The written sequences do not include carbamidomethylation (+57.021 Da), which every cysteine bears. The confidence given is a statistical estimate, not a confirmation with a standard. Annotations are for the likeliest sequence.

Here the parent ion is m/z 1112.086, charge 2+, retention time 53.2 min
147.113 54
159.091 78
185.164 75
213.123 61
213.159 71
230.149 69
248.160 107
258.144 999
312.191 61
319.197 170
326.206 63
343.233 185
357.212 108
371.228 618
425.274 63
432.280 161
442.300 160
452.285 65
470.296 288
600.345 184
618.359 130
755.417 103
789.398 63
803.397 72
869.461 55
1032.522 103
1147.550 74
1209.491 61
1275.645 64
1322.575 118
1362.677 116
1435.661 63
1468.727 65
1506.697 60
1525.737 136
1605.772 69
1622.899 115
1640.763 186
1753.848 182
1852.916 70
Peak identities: 147.113 = y1 +K, 248.160 = y2 +T, 319.197 = y3 +A, 432.280 = y4 +L, 618.359 = y5 +W, 755.417 = y6 +H, 869.461 = y7 +N, 1032.522 = y8 +Y, 1147.550 = y9 +D, 1275.645 = y10 +K, 1362.677 = y11 +S, 1525.737 = y12 +Y, 1640.763 = y13 +D, 1753.848 = y14 +L, 1852.916 = y15 +V, 258.144 = b3 +SGL, 371.228 = b4 +L, 470.296 = b5 +V, 1468.727 = b13, 1605.772 = b14 +H, 803.397 = b14++, 600.345 = y5-H2O, 452.285 = b5-H2O, 230.149 = a3, 343.233 = a4, 442.300 = a5, 185.164 = int. LV-CO, 213.159 = int. LV, 159.091 = immonium W
Best hit: SGLLVLDYSKDYNHWLATK - confident, 99%
Modified residues: none
Elemental formula: C103H155N25O30
Theoretical neutral mass: 2222.1372 Da
Source protein: Carbamoyl-phosphate synthase [ammonia], mitochondrial (CPS1, P31327)
Location: 129-147
Precursor neutral mass: 2222.157 Da
Order not shown by the fragments: S1-L3

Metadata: Source species: Homo sapiens. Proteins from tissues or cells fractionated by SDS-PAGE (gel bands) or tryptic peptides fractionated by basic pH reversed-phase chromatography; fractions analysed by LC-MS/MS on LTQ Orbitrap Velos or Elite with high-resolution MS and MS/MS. How were the ions fragmented? By HCD.